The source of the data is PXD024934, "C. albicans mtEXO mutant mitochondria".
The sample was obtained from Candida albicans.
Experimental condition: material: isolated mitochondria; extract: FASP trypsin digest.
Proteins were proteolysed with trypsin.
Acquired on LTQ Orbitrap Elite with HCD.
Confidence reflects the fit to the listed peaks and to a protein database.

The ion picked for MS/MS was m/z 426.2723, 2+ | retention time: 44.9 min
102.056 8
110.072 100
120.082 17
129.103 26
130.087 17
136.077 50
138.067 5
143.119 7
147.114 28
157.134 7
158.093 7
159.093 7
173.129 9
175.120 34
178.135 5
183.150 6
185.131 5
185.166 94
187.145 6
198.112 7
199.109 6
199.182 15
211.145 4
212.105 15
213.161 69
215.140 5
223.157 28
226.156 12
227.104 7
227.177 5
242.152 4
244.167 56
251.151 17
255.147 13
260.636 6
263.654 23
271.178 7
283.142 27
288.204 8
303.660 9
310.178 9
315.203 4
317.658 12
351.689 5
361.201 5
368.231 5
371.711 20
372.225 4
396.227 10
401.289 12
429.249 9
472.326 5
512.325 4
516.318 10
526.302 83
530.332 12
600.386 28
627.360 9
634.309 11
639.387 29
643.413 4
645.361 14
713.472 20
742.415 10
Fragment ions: y1 147.114 | y2 244.167 | y3 315.203 | y4 372.225 | y5 429.249 | y6 526.302 | y6^2 263.654 | y7 639.387 | b2 213.161 | y1-H2O 129.103 | y1-NH3 130.087 | y2-H2O 226.156 | a2 185.166 | int. PGG 212.105 | int. PGGA 283.142
Assignment: VIIPGGAPK - confident, 99%
PTMs: none; Elemental formula: C40H70N10O10; Error: +2.8 ppm; Cleavages seen: 7 of 8; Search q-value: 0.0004; Protein match: DnaJ-related protein SCJ1 (CAALFM_C601460CA, A0A1D8PPM1); Species: Candida albicans